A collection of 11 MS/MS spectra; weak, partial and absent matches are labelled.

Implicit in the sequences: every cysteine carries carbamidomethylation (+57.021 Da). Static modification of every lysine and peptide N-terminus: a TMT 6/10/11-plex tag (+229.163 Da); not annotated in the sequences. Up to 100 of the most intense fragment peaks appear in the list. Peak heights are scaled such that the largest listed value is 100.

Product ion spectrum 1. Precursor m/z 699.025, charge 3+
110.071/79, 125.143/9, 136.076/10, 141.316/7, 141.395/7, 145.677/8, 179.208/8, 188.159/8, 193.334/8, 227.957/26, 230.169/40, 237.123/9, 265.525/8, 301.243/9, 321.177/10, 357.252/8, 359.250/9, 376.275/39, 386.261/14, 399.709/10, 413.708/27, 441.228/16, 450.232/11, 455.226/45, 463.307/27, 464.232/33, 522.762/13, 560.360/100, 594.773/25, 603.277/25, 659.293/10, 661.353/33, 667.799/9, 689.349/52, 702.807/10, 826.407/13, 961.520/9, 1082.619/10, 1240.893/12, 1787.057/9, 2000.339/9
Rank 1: LEGCHTYDESLPSK with an M+1 precursor (confident)
Matched peaks: 560.360 [y_3]; 110.071 [immonium H]; 689.349 [b_4]; 455.226 [b_6-H2O++]; 230.169 [intact tag]; 376.275 [y_1]; 661.353 [a_4]; 464.232 [b_6++]; 413.708 [b_5++]; 463.307 [y_2]; 603.277 [b_8++]; 826.407 [b_5]; 136.076 [immonium Y]; 359.250 [y_1-NH3]; 667.799 [b_9++]

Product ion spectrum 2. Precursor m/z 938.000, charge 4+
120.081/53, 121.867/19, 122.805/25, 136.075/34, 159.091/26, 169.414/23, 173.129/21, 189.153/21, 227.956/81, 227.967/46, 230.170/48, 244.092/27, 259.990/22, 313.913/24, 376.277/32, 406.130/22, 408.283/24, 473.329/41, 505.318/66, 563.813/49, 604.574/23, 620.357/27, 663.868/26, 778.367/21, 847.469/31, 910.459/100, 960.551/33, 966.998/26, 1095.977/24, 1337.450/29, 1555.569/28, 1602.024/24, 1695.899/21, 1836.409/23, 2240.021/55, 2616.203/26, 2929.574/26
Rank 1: RQEAQGVQLSSYQDILNQTVNWLDQVEK with an M+1 precursor (probable)
Matched peaks: 910.459 [b_14++]; 505.318 [y_2]; 563.813 [b_8++]; 230.170 [intact tag]; 136.075 [immonium Y]; 960.551 [y_6]; 376.277 [y_1]; 847.469 [y_5]; 620.357 [b_9++]; 663.868 [b_10++]; 159.091 [immonium W]; 966.998 [b_15++]

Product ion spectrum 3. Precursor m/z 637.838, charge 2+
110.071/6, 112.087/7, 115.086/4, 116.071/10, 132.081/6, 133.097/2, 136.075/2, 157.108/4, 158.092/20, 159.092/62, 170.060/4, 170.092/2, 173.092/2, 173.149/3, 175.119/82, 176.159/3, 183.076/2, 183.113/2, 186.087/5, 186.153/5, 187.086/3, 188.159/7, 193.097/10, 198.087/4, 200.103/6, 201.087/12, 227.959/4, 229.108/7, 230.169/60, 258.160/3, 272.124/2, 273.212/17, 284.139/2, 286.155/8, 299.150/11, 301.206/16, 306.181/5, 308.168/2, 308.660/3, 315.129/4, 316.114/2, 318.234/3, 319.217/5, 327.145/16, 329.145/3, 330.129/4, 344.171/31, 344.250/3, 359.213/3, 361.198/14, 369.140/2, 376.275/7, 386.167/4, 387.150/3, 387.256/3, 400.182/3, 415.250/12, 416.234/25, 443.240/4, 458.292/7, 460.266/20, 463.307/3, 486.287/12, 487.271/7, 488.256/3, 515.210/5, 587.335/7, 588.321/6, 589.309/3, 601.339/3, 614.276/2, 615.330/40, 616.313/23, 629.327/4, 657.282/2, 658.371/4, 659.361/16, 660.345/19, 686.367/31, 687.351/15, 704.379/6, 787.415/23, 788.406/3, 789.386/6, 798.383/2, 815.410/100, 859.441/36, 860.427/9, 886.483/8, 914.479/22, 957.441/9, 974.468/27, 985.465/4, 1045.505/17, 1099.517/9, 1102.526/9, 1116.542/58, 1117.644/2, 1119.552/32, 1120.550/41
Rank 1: ANAEAQ(deam)VWR (likely) or AN(deam)AEAQVWR (unlikely)
Matched peaks (first sequence): 815.410 [b_6]; 175.119 [y_1]; 159.092 [immonium W]; 230.169 [intact tag]; 615.330 [b_4]; 344.171 [y_2-NH3]; 686.367 [b_5]; 974.468 [y_8]; 787.415 [a_6]; 914.479 [b_7]; 158.092 [y_1-NH3]; 460.266 [y_3]; 660.345 [y_5]; 273.212 [a_1]; 301.206 [b_1]; 361.198 [y_2]; 415.250 [b_2]; 486.287 [b_3]; 201.087 [internal-AE]; 957.441 [y_8-NH3]; 860.427 [y_7]; 286.155 [internal-VW]; 886.483 [a_7]; 112.087 [immonium R-NH3]; 587.335 [a_4]; 458.292 [a_3]; 789.386 [y_6]; 186.087 [internal-NA]; 443.240 [y_3-NH3]; 157.108 [y_1-H2O]; 315.129 [internal-NAE]; 658.371 [a_5]; 629.327 [parent-NH3++]; 330.129 [internal-EAQ(deam)]; 386.167 [internal-NAEA]; 258.160 [internal-VW-CO]; 589.309 [y_4]; 387.256 [a_2]; 798.383 [b_6-NH3]; 272.124 [internal-AEA]; 173.092 [internal-AE-CO]; 183.076 [internal-AE-H2O]

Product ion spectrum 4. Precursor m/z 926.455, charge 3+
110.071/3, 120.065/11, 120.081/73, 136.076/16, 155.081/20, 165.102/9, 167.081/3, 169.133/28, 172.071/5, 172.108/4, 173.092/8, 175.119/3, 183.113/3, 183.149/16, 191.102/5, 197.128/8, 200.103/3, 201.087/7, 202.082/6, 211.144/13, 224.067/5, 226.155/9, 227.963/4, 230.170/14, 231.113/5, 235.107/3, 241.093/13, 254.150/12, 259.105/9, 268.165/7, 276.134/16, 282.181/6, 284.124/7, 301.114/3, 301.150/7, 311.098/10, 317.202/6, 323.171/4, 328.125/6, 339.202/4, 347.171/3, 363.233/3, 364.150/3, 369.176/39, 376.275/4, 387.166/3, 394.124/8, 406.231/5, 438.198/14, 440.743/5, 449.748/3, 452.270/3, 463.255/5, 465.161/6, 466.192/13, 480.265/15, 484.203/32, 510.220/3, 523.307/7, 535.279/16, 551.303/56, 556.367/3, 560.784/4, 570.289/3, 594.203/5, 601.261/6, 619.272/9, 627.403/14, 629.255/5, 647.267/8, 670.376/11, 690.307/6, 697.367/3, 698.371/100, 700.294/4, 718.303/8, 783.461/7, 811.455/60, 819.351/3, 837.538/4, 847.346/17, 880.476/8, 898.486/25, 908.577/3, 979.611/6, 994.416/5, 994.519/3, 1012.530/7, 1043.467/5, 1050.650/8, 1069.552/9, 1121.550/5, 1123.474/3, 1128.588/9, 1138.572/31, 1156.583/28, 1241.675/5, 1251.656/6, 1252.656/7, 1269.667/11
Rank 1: SYAFLSNGSLPVPGVDDYAEFQAT (confident)
Matched peaks: 698.371 [b_4]; 120.081 [immonium F]; 811.455 [b_5]; 551.303 [b_3]; 369.176 [internal-PGVD]; 484.203 [internal-PGVDD]; 1138.572 [b_9-H2O]; 1156.583 [b_9]; 169.133 [internal-PV-CO]; 898.486 [b_6]; 155.081 [internal-PG]; 136.076 [immonium Y]; 183.149 [internal-LP-CO]; 276.134 [internal-FQ]; 480.265 [b_2]; 230.170 [intact tag]; 211.144 [internal-LP]; 241.093 [internal-SNG-H2O]; 254.150 [internal-VPG]; 670.376 [a_4]; 120.065 [y_1]; 1269.667 [b_10]; 1128.588 [a_9]; 1069.552 [b_8]; 259.105 [internal-SNG]; 647.267 [internal-PGVDDY]; 173.092 [y_2-H2O]; 394.124 [internal-DDY]; 197.128 [internal-PV]; 880.476 [b_6-H2O]; 1012.530 [b_7]; 201.087 [internal-AE]; 1252.656 [b_10-H2O iso1]; 301.150 [y_3-H2O]; 783.461 [a_5]; 523.307 [a_3]; 317.202 [b_1]; 1251.656 [b_10-H2O]; 202.082 [internal-SN]; 465.161 [internal-DDYA]; 172.071 [internal-NG]; 1241.675 [a_10]; 191.102 [y_2]; 172.108 [internal-QA-CO]; 235.107 [internal-YA]; 200.103 [internal-QA]; 347.171 [internal-FQA]; 452.270 [a_2]; 364.150 [internal-YAE]; 994.519 [b_7-H2O]

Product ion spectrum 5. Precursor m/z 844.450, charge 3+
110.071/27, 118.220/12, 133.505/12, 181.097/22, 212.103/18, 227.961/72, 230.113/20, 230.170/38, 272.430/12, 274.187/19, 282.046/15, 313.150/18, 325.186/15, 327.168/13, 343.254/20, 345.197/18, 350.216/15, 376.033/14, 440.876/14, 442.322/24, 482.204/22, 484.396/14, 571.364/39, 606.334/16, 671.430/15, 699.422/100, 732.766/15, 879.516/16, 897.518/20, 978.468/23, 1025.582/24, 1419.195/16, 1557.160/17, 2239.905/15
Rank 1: IVEQPTQVTQTVPVQTAHYY (probable)
Matched peaks: 699.422 [b_4]; 571.364 [b_3]; 230.170 [intact tag]; 110.071 [immonium H]; 442.322 [b_2]; 1025.582 [b_7]; 978.468 [y_8]; 482.204 [y_3]; 343.254 [b_1]; 230.113 [internal-TQ]; 897.518 [b_6]; 212.103 [internal-TQ-H2O]; 879.516 [b_6-H2O]; 325.186 [internal-PVQ]; 671.430 [a_4]; 327.168 [internal-QPT]

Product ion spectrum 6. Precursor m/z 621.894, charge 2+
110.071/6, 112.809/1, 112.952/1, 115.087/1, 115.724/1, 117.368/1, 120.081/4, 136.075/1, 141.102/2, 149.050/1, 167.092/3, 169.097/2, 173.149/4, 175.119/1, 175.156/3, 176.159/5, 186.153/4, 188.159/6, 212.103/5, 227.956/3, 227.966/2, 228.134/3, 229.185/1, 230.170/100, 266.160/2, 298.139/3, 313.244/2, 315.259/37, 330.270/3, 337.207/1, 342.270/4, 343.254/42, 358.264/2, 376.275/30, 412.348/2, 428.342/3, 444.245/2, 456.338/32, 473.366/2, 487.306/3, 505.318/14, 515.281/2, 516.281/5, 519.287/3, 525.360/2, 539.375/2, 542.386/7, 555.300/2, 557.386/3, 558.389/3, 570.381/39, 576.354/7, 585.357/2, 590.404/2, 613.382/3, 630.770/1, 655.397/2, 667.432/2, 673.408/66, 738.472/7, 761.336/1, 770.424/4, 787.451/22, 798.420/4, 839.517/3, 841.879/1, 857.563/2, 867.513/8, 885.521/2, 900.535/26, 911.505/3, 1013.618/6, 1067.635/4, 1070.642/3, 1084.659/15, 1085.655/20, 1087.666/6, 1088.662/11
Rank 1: ILNPAEK (confident)
Matched peaks: 230.170 [intact tag]; 673.408 [y_4]; 343.254 [b_1]; 570.381 [b_3]; 315.259 [a_1]; 456.338 [b_2]; 376.275 [y_1]; 900.535 [y_6]; 787.451 [y_5]; 505.318 [y_2]; 867.513 [b_6]; 542.386 [a_3]; 576.354 [y_3]; 738.472 [b_5]; 212.103 [internal-NP]; 770.424 [y_5-NH3]; 228.134 [internal-LN]; 298.139 [internal-PAE]; 428.342 [a_2]; 487.306 [y_2-H2O]; 613.382 [parent-NH3++]; 839.517 [a_6]; 655.397 [y_4-H2O]; 667.432 [b_4]; 169.097 [internal-PA]; 141.102 [internal-PA-CO]; 358.264 [y_1-H2O]; 337.207 [y_4++]

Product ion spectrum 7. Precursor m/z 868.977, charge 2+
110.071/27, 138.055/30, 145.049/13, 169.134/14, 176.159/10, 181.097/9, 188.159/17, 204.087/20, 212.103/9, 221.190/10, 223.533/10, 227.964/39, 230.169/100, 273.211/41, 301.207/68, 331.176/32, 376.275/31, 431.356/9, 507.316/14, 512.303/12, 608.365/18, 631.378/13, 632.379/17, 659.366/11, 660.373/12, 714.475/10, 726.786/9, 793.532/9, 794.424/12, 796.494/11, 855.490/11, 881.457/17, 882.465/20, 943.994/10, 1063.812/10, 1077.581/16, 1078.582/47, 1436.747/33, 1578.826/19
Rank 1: APGGFPVSGETMK with an M+1 precursor (confident)
Matched peaks: 230.169 [intact tag]; 301.207 [b_1]; 1078.582 [y_8 iso1]; 273.211 [a_1]; 376.275 [y_1]; 882.465 [y_6 iso1]; 608.365 [y_3]; 881.457 [y_6]; 632.379 [a_5 iso1]; 1077.581 [y_8]; 507.316 [y_2]; 631.378 [a_5]; 794.424 [y_5]; 512.303 [b_4]; 660.373 [b_5 iso1]; 659.366 [b_5]; 855.490 [b_7]; 212.103 [internal-PGG]

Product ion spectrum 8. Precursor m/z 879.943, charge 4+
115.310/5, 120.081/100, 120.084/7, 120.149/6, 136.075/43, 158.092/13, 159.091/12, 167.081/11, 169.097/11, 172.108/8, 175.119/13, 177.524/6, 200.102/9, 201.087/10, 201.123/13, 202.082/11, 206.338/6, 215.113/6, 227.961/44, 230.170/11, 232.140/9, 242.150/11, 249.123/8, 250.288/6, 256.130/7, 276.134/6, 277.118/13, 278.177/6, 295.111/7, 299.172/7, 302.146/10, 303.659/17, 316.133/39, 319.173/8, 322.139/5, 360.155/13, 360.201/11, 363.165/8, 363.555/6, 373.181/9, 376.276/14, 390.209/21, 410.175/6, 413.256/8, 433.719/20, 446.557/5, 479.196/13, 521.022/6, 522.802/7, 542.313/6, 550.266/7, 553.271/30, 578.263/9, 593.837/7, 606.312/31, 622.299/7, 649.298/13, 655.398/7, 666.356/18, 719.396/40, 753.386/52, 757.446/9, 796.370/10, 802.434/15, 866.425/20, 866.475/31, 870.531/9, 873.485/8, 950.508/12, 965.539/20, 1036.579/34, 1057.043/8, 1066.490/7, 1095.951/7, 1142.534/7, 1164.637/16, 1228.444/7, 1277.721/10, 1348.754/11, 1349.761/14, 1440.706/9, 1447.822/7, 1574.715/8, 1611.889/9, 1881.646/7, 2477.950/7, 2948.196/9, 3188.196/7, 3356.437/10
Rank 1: MTQIM(diox)FETFNSPAM(ox)YVAIQAVLSLYASGR (possible) or M(diox)TQIMFETFNSPAM(ox)YVAIQAVLSLYASGR (unlikely) or M(diox)TQIMFETFNSP(ox)AMYVAIQAVLSLYASGR (unlikely)
Matched peaks (first sequence): 120.081 [immonium F]; 753.386 [y_7]; 136.075 [immonium Y]; 316.133 [internal-PAM(ox)]; 1036.579 [y_10]; 866.475 [y_8]; 553.271 [y_5]; 390.209 [y_4]; 965.539 [y_9]; 866.425 [b_5]; 666.356 [y_6]; 1164.637 [y_11]; 1349.761 [y_13 iso1]; 277.118 [internal-FE]; 201.123 [internal-LS]; 479.196 [internal-PAM(ox)Y]; 158.092 [y_1-NH3]; 175.119 [y_1]; 649.298 [internal-PAM(ox)YVA]; 169.097 [internal-PA]; 242.150 [internal-QI]; 230.170 [intact tag]; 202.082 [internal-NS]; 1348.754 [y_13]; 1277.721 [y_12]; 302.146 [y_3-NH3]; 232.140 [y_2]; 578.263 [internal-PAM(ox)YV]; 373.181 [y_4-NH3]; 200.102 [internal-QA]; 249.123 [internal-TF]; 1574.715 [b_11-NH3]; 363.165 [internal-TFN]; 172.108 [internal-QA-CO]; 319.173 [y_3]; 1447.822 [y_14]; 299.172 [internal-QAV]; 1142.534 [b_7]; 256.130 [internal-SPA]; 410.175 [internal-M(ox)YV]; 215.113 [y_2-NH3]; 322.139 [internal-YAS]

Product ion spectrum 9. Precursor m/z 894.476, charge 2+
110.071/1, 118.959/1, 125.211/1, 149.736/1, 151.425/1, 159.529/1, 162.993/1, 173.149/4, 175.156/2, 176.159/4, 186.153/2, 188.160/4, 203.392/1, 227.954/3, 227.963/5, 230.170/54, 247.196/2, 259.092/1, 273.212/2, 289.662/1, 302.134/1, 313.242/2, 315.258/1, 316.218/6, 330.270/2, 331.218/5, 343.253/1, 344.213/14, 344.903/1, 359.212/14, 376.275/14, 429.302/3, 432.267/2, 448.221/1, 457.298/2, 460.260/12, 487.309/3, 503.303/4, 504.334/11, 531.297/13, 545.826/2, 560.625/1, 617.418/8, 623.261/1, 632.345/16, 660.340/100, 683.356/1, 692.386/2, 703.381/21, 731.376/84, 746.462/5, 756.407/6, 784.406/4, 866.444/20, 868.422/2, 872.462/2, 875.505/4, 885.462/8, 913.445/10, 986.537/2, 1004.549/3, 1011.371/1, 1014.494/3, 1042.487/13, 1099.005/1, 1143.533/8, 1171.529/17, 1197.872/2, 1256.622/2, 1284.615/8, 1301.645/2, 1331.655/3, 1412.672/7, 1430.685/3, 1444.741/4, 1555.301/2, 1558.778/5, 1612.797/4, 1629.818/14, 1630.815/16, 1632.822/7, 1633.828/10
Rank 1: NLD(-h2o)ETEEELQK (possible) or NLDE(-h2o)TEEELQK (unlikely) or NLDET(-h2o)EEELQK (unlikely)
Matched peaks (first sequence): 230.170 [intact tag]; 1171.529 [b_8]; 376.275 [y_1]; 344.213 [b_1]; 1042.487 [b_7]; 504.334 [y_2]; 913.445 [b_6]; 885.462 [parent-H2O++]; 1143.533 [a_8]; 1284.615 [b_9]; 617.418 [y_3]; 1412.672 [b_10]; 756.407 [a_5]; 316.218 [a_1]; 746.462 [y_4]; 784.406 [b_5]; 875.505 [y_5]; 1444.741 [y_10]; 429.302 [a_2]; 1331.655 [y_9]; 1004.549 [y_6]; 487.309 [y_2-NH3]; 1014.494 [a_7]; 986.537 [y_6-H2O]; 457.298 [b_2]; 1256.622 [a_9]; 683.356 [b_4]

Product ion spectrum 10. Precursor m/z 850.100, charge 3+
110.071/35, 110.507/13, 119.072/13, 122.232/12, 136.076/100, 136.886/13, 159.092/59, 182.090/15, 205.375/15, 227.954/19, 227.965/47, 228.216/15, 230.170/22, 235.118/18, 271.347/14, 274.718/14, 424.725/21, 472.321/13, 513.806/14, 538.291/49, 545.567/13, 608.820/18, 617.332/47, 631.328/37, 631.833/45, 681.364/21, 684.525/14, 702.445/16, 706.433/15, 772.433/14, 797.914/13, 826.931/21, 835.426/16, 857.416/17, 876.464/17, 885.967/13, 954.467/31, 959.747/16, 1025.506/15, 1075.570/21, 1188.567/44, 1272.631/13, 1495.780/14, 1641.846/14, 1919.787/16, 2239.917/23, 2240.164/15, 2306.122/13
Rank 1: SRPYDLNWVYAPTGFVYRD (probable)
Matched peaks: 136.076 [immonium Y]; 159.092 [immonium W]; 538.291 [b_7++]; 631.833 [b_8++ iso1]; 1188.567 [y_10]; 631.328 [b_8++]; 954.467 [y_8]; 230.170 [intact tag]; 424.725 [b_5++]; 1075.570 [b_7]; 857.416 [y_7]; 1025.506 [y_9]; 797.914 [b_11++]

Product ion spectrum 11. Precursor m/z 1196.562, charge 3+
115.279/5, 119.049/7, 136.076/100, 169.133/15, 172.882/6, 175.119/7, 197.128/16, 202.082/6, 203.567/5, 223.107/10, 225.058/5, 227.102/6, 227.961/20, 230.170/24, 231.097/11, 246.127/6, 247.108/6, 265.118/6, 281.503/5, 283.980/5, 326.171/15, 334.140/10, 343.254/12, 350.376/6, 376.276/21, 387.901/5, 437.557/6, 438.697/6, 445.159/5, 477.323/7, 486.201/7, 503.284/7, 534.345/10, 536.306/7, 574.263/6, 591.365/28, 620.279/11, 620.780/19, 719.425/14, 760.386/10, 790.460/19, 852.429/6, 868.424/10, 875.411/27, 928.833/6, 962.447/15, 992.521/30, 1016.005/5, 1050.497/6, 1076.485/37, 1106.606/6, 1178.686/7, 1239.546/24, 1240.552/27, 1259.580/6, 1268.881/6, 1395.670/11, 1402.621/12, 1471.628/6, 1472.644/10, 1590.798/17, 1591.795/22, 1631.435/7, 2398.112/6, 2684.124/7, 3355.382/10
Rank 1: ICQEDSNYYSYTEIPVECISDAQGGTK with an M+2 precursor (confident)
Matched peaks: 136.076 [immonium Y]; 1076.485 [b_7]; 992.521 [y_8]; 591.365 [y_4]; 875.411 [b_5]; 1240.552 [b_8 iso1]; 1239.546 [b_8]; 230.170 [intact tag]; 1591.795 [y_13 iso1]; 376.276 [y_1]; 790.460 [y_6]; 1590.798 [y_13]; 197.128 [internal-PV]; 962.447 [b_6]; 169.133 [internal-PV-CO]; 326.171 [internal-PVE]; 719.425 [y_5]; 343.254 [b_1]; 1402.621 [b_9]; 231.097 [internal-TE]; 760.386 [b_4]; 534.345 [y_3]; 486.201 [internal-PVEC]; 477.323 [y_2]; 503.284 [b_2]; 1471.628 [b_10-H2O]; 247.108 [internal-YT-H2O]; 202.082 [internal-SN]; 265.118 [internal-YT]

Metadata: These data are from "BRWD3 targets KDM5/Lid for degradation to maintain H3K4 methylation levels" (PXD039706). The sample originates from Drosophila melanogaster. Conditions of this sample: material: embryos; time: 18-24 h after egg laying; extract: anti-HA immunoprecipitation; mixed conditions: BRWD3-HA IP and Oregon-R control IP, 3 replicates each. The proteins were cleaved with trypsin. Instrument: Orbitrap Fusion (fragmentation by HCD).